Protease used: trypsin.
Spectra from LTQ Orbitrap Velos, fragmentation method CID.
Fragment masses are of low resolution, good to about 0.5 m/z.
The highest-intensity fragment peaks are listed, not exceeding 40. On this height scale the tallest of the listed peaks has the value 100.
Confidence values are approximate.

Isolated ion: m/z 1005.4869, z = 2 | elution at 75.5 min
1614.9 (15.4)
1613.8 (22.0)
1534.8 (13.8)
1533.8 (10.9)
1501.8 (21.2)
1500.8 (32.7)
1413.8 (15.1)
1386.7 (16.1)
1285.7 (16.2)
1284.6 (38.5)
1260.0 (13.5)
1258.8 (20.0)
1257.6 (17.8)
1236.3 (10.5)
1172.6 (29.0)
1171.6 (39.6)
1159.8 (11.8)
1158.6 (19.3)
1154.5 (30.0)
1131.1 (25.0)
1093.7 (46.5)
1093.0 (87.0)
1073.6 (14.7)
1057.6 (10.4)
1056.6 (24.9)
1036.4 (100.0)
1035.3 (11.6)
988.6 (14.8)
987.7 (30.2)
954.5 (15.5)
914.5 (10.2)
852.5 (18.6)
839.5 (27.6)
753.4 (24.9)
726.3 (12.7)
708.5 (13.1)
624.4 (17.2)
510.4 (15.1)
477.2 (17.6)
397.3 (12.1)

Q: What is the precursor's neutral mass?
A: In daltons, 2008.959, from (m/z − 1.00728) × 2.

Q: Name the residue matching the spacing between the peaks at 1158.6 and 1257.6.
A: The difference is 99.0, which corresponds to valine (V), residue mass 99.1.

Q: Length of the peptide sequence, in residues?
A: The peptide is 18 residues long.

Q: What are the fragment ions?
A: 1171.6 y10, 1284.6 y11, 1500.8 y13, 1154.5 y10-NH3, 1172.6 y10 isotope, 839.5 b8, 753.4 y6, 1056.6 y9, 1613.8 y14, 1501.8 y13 isotope, 1158.6 b11, 852.5 y7, 1257.6 b12, 477.2 y4, 624.4 y5, 1285.7 y11 isotope, 1386.7 b13, 954.5 b9, 1614.9 y14 isotope, 510.4 b5, 1413.8 y12, 708.5 b7-H2O, 726.3 b7, 397.3 b4, 1533.8 b14, 1057.6 y9 isotope

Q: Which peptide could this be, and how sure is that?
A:
1) DPAIISEIDGFVEFSENK: 99%

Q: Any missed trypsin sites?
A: No missed sites.

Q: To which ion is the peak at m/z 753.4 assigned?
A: Peak at m/z 753.4, assigned y6: the last 6 residues (EFSENK), charge 1+.

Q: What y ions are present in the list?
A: y4, y5, y6, y7, y9, y10, y11, y12, y13 and y14.